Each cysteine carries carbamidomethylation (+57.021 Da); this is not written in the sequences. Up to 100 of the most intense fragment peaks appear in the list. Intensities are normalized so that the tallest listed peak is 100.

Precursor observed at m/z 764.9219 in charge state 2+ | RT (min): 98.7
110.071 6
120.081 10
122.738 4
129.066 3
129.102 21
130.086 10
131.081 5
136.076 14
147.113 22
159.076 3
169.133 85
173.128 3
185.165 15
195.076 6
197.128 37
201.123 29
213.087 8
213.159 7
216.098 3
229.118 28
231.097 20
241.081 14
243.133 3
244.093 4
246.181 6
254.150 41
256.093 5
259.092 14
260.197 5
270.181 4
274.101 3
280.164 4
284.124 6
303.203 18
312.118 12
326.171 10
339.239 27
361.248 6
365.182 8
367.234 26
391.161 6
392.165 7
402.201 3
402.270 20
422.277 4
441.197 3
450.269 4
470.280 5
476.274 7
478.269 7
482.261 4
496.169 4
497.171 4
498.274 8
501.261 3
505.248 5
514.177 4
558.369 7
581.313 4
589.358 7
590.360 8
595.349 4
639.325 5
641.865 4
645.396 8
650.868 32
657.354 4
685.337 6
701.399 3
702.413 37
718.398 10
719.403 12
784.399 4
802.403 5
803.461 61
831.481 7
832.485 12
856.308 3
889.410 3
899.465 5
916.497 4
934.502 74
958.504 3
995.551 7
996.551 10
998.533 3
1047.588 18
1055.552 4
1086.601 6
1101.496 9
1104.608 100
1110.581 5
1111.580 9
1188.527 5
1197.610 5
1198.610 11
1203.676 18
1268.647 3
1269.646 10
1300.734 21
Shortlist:
1. VEPVGLMTGSGVVGVK	0.99
Modifications: none | Formula: C67H117N17O21S | Theoretical neutral mass: 1527.8331 Da | Error: -2.5 ppm | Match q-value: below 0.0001 | Species: Mus musculus
Explained peaks:
y1 147.113
y2 246.181
y3 303.203
y4 402.270
y7 645.396
y8 702.413
y9 803.461
y10 934.502
y11 1047.588
y12 1104.608
y13 1203.676
y14 1300.734
y14 2+ 650.868
b2 229.118
b3 326.171
b5 482.261
b6 595.349
y1-H2O 129.102
y1-NH3 130.086
y10-H2O 916.497
y12-H2O 1086.601
y14-H2O 2+ 641.865
a2 201.123
int TG-CO 131.081
int TG 159.076
int PV-CO 169.133
int PV 197.128
int PVG 254.150
int VGL 270.181
int PVGL 367.234
int PVGLM 498.274
Apparently also in the isolation window: EEASDYLELDTIK, 2+, precursor 763.36. Ions: b2 259.092, y2 260.197, y4 476.274, y5 589.358, y6 718.398, y7 831.481

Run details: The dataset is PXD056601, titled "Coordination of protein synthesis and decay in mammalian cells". The sample under study is from Mus musculus. Protease used: trypsin. MS instrument: Orbitrap Exploris 480 | fragmentation: HCD.